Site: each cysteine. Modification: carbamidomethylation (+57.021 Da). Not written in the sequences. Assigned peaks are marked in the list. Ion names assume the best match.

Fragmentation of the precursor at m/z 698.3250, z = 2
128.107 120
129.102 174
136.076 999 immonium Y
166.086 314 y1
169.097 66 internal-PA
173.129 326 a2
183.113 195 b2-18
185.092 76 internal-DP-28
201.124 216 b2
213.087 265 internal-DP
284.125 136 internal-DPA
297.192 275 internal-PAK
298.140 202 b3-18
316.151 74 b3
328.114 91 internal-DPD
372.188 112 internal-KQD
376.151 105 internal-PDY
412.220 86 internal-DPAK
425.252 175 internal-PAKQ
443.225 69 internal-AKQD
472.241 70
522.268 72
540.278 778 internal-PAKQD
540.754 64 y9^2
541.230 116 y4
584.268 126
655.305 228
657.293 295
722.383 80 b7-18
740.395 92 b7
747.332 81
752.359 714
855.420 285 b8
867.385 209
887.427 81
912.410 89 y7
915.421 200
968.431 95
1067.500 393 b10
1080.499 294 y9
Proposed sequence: VTDPAKQDPDYF (0.99)
Calculated monoisotopic mass: 1394.6354 Da
Precursor mass error: +0.0 ppm
Share of listed intensity explained: 71%
From protein: Small ribosomal subunit protein uS15m (mrps-15, Q9NAP9)
Precursor neutral mass: 1394.635 Da
Termini: one end was not made by the enzyme
Order taken from the database: V1-T2, P4-A5, K6-Q7, P9-D10

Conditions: The origin of the sample is Caenorhabditis elegans. Sample conditions: strain: syp-4::ha(ie29); gfp::cosa-1(meIs8); genotype: HA-tagged SYP-4, GFP-tagged COSA-1; material: meiotic nuclei from germline; time: young adult (48 hours after L1); medium: peptone-enriched nematode growth medium with E. coli OP50; treatment: bait: anti-HA antibody (SYP-4::HA); extract: anti-HA immunoprecipitation, in-gel digestion. For digestion, chymotrypsin was used.